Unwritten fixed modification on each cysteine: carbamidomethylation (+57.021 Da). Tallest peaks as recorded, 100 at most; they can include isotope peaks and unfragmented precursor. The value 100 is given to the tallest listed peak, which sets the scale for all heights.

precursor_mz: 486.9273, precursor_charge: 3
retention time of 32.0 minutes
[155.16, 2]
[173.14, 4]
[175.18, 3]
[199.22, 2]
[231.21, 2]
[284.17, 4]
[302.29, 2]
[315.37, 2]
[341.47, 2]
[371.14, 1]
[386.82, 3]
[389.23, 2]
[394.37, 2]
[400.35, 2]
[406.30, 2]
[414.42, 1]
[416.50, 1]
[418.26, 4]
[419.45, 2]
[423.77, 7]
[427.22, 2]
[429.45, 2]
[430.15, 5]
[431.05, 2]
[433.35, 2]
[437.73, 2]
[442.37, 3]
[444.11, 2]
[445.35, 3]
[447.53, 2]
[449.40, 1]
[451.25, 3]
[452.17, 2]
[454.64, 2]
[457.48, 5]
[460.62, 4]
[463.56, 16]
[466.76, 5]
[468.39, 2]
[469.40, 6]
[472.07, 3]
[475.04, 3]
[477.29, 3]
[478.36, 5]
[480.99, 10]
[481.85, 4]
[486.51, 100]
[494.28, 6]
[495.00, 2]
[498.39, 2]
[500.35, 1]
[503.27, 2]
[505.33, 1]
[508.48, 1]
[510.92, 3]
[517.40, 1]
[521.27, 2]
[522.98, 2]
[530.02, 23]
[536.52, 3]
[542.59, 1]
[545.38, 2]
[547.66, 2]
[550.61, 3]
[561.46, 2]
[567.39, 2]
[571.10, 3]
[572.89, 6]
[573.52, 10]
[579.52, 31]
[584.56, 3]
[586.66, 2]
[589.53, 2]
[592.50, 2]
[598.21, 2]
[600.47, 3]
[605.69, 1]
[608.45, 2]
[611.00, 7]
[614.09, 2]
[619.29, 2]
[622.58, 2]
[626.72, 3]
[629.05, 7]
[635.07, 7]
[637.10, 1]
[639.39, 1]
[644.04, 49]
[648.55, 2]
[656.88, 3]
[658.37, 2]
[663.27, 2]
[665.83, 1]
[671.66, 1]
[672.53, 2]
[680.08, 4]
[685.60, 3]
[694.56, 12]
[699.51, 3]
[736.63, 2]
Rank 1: ATEVAKGIRDNER
Chance of being right: 0.99
Bonds covered: 8 of 12
Organism: Pogona vitticeps
Residues whose order the peaks leave open: G7-D10, N11-E12
Peaks accounted for: 173.14 b(2), 175.18 y(1), 418.26 y(3), 430.15 y(7)++, 463.56 y(12)+++ or b(9)++, 480.99 p-H2O+++, 494.28 y(8)++, 530.02 y(9)++, 579.52 y(10)++, 635.07 y(11)-H2O++, 644.04 y(11)++, 694.56 y(12)++

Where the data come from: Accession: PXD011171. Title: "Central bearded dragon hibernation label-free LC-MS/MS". The origin of the sample is Pogona vitticeps. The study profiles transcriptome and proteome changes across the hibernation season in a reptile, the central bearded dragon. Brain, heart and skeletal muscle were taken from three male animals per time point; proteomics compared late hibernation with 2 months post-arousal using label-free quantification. Proteins were subjected to digestion with trypsin. Acquisition instrument: Orbitrap Fusion Lumos. Fragment tolerance: 0.5 m/z.